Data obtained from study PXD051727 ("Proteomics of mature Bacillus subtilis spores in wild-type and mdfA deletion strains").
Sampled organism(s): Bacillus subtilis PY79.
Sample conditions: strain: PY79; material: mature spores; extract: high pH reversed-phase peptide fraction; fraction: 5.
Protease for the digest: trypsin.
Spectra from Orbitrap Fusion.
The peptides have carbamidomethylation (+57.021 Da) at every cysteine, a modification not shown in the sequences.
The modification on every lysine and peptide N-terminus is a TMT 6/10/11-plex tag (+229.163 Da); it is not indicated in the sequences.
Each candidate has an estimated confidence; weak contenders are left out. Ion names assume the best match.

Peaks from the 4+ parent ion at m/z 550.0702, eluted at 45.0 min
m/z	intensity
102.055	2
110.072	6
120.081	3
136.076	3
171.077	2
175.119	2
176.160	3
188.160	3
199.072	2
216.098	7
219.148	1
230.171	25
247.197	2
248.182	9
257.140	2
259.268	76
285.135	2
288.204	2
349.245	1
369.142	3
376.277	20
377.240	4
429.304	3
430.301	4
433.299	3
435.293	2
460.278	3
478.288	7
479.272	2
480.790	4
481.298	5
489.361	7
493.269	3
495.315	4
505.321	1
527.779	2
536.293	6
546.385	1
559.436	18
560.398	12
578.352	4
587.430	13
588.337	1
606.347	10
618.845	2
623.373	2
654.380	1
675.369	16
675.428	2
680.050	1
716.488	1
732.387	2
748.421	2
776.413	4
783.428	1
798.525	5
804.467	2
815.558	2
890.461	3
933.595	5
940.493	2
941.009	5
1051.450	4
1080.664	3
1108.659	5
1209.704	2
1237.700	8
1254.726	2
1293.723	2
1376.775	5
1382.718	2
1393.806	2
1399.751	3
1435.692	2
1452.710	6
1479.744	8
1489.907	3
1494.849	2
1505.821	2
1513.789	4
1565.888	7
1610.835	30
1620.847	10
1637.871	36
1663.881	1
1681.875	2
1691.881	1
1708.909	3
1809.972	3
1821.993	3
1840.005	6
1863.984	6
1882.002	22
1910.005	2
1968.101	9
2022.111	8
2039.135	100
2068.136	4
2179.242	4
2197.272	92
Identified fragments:
* 376.277 = y1 +K
* 489.361 = y2 +I
* 560.398 = y3 +A
* 675.428 = y4 +D
* 804.467 = y5 +E
* 480.790 = y6++ +R
* 618.845 = y8++ +FE
* 1399.751 = y9 +Y
* 1513.789 = y10 +N
* 1610.835 = y11 +P
* 587.430 = b1 +K
* 798.525 = b3 +PN
* 481.298 = b4++ +Y
* 1108.659 = b5 +F
* 1237.700 = b6 +E
* 1393.806 = b7 +R
* 1637.871 = b9 +ED
* 1708.909 = b10 +A
* 1821.993 = b11 +I
* 1382.718 = y9-NH3
* 1376.775 = b7-NH3
* 1505.821 = b8-NH3
* 1620.847 = b9-NH3
* 1691.881 = b10-NH3
* 559.436 = a1
* 1080.664 = a5
* 1209.704 = a6
* 2197.272 = precursor
* 102.055 = Imm-E
* 120.081 = Imm-F
* 136.076 = Imm-Y
* 230.171 = whole tag
Proposed peptide: KPNYFEREDAIK (confident, 99%)
Modified residues: only the fixed ones; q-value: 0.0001; Organism: Bacillus subtilis; Measured neutral mass: 2196.252 Da; Order taken from the database: none